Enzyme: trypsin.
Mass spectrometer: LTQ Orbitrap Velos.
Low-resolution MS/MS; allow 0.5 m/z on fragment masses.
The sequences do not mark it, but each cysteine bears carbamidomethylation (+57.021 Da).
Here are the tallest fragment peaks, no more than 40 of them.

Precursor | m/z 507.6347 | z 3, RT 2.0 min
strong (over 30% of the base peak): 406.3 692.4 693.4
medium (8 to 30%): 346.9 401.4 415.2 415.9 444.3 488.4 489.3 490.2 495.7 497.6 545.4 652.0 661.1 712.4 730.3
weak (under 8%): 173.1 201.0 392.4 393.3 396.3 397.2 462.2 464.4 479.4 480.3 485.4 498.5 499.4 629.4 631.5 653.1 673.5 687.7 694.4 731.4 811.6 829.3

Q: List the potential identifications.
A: SLTVLDTVFTALLK
Confidence: 99%
Other contenders: -

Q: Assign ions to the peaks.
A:
* 173.1 = a2
* 201.0 = b2
* 346.9 = y6++
* 396.3 = y7++
* 401.4 = b4
* 406.3 = b8-H2O++
* 415.2 = b8++
* 444.3 = y4
* 495.7 = y9-NH3++ or y9-H2O++
* 545.4 = y5
* 629.4 = b6
* 631.5 = b12++
* 652.0 = y12-H2O++
* 661.1 = y12++
* 692.4 = y6
* 693.4 = y6 13C
* 712.4 = b7-H2O
* 730.3 = b7
* 731.4 = b7 13C
* 829.3 = b8

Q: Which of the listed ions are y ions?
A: y4, y5, y6, y7 and y12.

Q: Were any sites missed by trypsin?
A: It has none.

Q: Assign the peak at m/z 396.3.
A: m/z 396.3 corresponds to y7++, i.e. the last 7 residues (VFTALLK), charge 2+.